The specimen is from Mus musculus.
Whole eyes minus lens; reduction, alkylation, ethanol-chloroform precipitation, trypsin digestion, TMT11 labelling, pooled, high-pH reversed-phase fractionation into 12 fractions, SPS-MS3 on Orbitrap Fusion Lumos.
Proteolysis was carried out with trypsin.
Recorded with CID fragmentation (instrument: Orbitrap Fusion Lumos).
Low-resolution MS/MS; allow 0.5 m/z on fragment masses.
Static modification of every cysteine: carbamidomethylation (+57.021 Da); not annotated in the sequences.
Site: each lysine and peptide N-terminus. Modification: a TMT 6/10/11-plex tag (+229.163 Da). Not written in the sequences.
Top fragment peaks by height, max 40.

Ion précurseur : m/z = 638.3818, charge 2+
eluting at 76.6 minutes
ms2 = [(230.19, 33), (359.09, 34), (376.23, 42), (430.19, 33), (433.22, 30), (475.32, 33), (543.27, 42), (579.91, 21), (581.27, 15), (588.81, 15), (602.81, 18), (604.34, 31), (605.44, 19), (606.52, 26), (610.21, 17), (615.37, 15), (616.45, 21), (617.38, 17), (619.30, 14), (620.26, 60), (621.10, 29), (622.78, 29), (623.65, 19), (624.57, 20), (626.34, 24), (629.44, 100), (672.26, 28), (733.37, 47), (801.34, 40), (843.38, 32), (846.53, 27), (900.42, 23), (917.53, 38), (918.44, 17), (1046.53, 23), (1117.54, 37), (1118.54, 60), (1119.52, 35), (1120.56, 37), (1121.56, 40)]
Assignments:
b(1): 359.09
y(1): 376.23
b(2): 430.19
y(2): 475.32
b(3): 543.27
y(3): 604.34
precursor-H2O 2+: 629.44
b(4): 672.26
y(4): 733.37
b(5): 801.34
y(5): 846.53
b(6): 900.42
y(6): 917.53
y(6) M+1: 918.44
Candidate: EAIEEVK - 0.99
Mods: only the fixed ones; Elemental formula: C51[13C]8H100N10[15N]2O18; Theoretical neutral mass: 1274.7488 Da; Precursor error: +0.2 ppm; Share of listed intensity explained: 43%; Precursor neutral mass: 1274.749 Da; Order not fixed by the main ion series: none